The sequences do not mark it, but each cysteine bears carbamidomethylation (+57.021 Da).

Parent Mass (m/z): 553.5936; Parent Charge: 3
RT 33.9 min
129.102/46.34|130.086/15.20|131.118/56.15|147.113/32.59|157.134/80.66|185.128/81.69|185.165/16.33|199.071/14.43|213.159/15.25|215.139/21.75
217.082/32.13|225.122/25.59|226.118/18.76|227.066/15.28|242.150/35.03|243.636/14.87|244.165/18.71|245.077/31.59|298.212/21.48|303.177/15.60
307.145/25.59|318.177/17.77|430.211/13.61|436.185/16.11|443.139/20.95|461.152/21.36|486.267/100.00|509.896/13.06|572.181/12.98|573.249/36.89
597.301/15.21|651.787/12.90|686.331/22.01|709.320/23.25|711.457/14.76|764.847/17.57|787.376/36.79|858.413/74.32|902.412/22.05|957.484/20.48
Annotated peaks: 129.102 [y1-H2O+], 130.086 [y1-NH3+], 147.113 [y1+], 225.122 [b2-NH3+], 242.150 [b2+], 307.145 [y2+], 436.185 [y3+], 461.152 [DEDT internal], 573.249 [y4+], 686.331 [y5+], 709.320 [y12++], 787.376 [y6+], 858.413 [y7+], 957.484 [y8+]
Assignment: LQDEDTVATLHECK (99%)
Modified residues: only the fixed ones
Formula: C68H111N19O27S
Calculated mass: 1657.7618 Da
Mass error: -1.7 ppm
Explained intensity: 38%
Bonds covered: 9 of 13
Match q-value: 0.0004
Protein match: 2',3'-cyclic-nucleotide 3'-phosphodiesterase (Cnp, P16330)
Position in protein: 37-50
Specificity: one end was not made by the enzyme

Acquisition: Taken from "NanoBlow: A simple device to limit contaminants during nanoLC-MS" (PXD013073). Organism of origin: Mus musculus. Conditions of this sample: material: brain tryptic digest; dose: 100 ng peptide injected. Digestion enzyme: trypsin. The instrument in this experiment was Q Exactive; ions were fragmented by HCD.